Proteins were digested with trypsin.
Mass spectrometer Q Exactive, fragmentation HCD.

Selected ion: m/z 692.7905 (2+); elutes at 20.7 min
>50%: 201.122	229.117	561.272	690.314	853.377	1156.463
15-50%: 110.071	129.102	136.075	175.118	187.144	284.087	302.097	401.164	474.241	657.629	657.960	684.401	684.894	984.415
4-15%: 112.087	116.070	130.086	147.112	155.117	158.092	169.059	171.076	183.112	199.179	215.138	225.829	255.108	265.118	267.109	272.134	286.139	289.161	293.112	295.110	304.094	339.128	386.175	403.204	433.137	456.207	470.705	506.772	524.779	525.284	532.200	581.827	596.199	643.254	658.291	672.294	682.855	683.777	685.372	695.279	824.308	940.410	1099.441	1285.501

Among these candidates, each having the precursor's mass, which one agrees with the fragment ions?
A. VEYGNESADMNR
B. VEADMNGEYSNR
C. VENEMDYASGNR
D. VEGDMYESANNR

D (VEGDMYESANNR). Match counts for b and y ions: 6 for A, 6 for B, 6 for C and 17 for D.

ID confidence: secure
Interpreted peaks: 112.087 imm. R-NH3, 136.075 imm. Y, 158.092 y1-NH3+, 175.118 y1+, 201.122 a2+, 229.117 b2+, 265.118 int(YE-CO), 272.134 y2-NH3+, 284.087 int(EGD-H2O), 286.139 b3+, 289.161 y2+, 293.112 int(YE), 295.110 int(MY), 302.097 int(EGD), 304.094 int(GDM), 386.175 y3-NH3+, 401.164 b4+, 403.204 y3+, 433.137 int(EGDM), 474.241 y4+, 532.200 b5+, 561.272 y5+, 643.254 y11++, 690.314 y6+, 824.308 b7+, 853.377 y7+, 984.415 y8+, 1099.441 y9+, 1156.463 y10+, 1285.501 y11+